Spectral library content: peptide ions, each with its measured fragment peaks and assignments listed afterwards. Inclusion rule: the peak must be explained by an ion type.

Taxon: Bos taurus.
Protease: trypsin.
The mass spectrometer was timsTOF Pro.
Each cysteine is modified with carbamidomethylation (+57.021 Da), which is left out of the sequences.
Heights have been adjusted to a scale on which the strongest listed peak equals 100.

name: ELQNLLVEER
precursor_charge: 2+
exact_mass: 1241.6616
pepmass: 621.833
peak_mz: [215.1396,242.1460,353.1779,371.1887,415.1940,433.1985,467.2192,515.2403,532.2672,570.3199,580.3063,598.3140,613.3227,645.3499,855.4504,872.4752,982.5235,983.5120,1000.5319]
intensity: [4,6,10,10,10,23,6,7,34,4,10,9,3,100,6,64,14,11,24]
annotation: ["a2","internal-LQ","b3-H2O","b3","y3-H2O","y3","b4-H2O","y4-NH3","y4","a5","b5-H2O","b5","precursor-NH3²⁺","y5","y7-NH3","y7","y8-H2O","y8-NH3","y8"]
ID confidence: very strong, 99%

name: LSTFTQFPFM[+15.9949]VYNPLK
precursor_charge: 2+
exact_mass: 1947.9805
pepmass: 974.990
peak_mz: [260.1984,284.1651,302.1727,431.2217,471.2891,550.2816,660.3389,733.4249,750.8940,797.4187,825.4106,966.4838,1124.5751,1271.6403]
intensity: [11,15,15,10,37,37,16,51,21,10,71,12,100,26]
annotation: ["y2","b3-H2O","b3","b4-H2O","y4","b5","b6-H2O","y6","y12²⁺","a7","b7","precursor-NH3²⁺","y9","y10"]
ID confidence: very strong, 99%

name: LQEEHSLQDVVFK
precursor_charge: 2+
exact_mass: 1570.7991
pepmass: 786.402
peak_mz: [294.1859,393.2478,492.3141,540.7562,590.2863,607.3367,637.2881,657.3325,696.3208,713.3391,718.3769,724.3152,729.8627,735.3927,777.8978,820.3978,837.4088,848.4778,918.4935,935.5121,965.4589,1063.4760,1072.5708,1080.4888,1179.5535,1201.6016,1330.6598,1441.7045,1571.8016]
intensity: [6,2,4,2,3,2,3,2,1,2,2,3,1,1,6,1,6,4,1,5,1,2,10,6,2,3,6,4,100]
annotation: ["y2","y3","y4","b9²⁺","b10²⁺","y5","b5","y11-NH3²⁺","a6","b12²⁺","y6-NH3","b6","y12²⁺","y6","precursor-NH3²⁺","b7-NH3","b7","y7","y8-NH3","y8","b8","b9-NH3","y9","b9","b10","y10","y11","y12-NH3","precursor"]
ID confidence: very strong, 99%

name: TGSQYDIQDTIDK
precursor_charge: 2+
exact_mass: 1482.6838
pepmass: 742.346
peak_mz: [246.1078,262.1370,356.1527,374.1674,375.2228,407.1550,458.2256,476.2684,509.2324,519.2170,520.1985,520.2379,537.2299,591.2939,610.7937,611.2812,619.7920,635.2344,652.2547,654.8063,719.3538,747.3317,832.4421,947.4609,1110.5253,1238.5919,1483.6860]
intensity: [4,20,11,16,7,3,4,16,9,15,4,4,12,43,7,5,8,4,35,18,54,6,30,87,99,14,100]
annotation: ["b3","y2","b4-H2O","b4","y3","internal-QYD","internal-IQDT","y4","a5","b5-H2O","b5-NH3","internal-QYDI","b5","y5","y10-H2O²⁺","y10-NH3²⁺","y10²⁺","b6-NH3","b6","y11-NH3²⁺","y6","b7-H2O","y7","y8","y9","y10","precursor"]
ID confidence: very strong, 99%

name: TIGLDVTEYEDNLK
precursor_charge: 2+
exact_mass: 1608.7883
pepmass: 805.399
peak_mz: [215.1028,215.1412,272.1601,343.1617,357.2468,385.2067,385.2370,422.1520,489.2630,500.2693,506.2316,571.3439,581.3254,599.3376,618.3045,682.3672,689.8278,700.3835,754.8779,764.3368,781.3694,796.8922,811.4150,910.4098,994.4410,1011.4573,1110.5289,1225.5547,1377.6370,1395.6553,1609.7847]
intensity: [4,14,17,3,10,3,4,3,23,12,3,4,10,10,27,9,5,8,5,4,39,4,5,57,5,100,15,65,4,51,27]
annotation: ["internal-DV","b2","b3","internal-DNL","a4","internal-GLDV","b4","internal-EYE","y4","b5","y8²⁺","a6","b6-H2O","b6","y5","b7-H2O","y12-NH3²⁺","b7","y13²⁺","y6-NH3","y6","precursor-NH3²⁺","b8-H2O","y7","y8-NH3","y8","y9","y10","y12-H2O","y12","precursor"]
ID confidence: very strong, 99%